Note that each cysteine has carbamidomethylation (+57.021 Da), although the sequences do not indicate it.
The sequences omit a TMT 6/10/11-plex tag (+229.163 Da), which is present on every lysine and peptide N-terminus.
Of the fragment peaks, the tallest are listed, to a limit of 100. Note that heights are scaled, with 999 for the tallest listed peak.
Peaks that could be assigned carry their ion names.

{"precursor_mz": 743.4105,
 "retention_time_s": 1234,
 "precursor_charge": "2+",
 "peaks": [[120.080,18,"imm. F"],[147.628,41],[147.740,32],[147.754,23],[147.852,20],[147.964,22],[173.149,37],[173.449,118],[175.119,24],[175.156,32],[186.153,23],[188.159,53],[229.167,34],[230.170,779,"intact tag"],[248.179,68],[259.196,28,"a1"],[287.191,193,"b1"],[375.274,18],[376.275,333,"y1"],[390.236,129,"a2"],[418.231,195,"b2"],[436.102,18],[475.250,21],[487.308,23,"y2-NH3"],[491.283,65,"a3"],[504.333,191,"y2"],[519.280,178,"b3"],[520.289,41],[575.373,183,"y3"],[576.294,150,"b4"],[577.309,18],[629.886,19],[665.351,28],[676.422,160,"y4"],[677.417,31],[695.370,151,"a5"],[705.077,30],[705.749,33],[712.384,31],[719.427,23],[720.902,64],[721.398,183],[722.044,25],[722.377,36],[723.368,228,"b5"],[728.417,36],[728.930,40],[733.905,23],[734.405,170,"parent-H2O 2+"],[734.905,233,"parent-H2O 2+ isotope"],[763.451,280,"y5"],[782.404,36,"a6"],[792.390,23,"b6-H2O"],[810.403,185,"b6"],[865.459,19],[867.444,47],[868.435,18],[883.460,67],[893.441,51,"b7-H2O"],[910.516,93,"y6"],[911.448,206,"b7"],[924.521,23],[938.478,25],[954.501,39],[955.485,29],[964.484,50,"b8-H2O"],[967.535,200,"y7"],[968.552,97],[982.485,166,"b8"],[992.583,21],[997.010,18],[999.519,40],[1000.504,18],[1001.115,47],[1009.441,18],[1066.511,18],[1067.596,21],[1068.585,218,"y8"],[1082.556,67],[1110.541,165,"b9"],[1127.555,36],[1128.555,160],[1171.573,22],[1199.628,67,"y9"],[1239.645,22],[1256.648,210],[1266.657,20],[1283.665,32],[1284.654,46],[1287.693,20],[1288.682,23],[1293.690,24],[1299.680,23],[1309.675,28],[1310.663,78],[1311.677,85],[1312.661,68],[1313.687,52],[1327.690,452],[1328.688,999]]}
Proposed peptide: GMTGFSTAQK - 99%
PTMs: only the fixed ones; Monoisotopic mass: 1484.8063 Da; Mass error: +0.1 ppm; Intensity explained: 55%; Bond coverage: 9 of 9; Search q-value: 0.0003; Measured neutral mass: 1484.806 Da; Order not fixed by the main ion series: none

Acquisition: The sample analysed here came from Arabidopsis thaliana. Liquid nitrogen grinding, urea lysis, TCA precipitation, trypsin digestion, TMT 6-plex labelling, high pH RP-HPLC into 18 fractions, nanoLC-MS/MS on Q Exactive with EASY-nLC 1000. The sample: material: seedling. The peptides result from digestion with trypsin. The peptide ions were fragmented by HCD; the mass spectrometer was Q Exactive.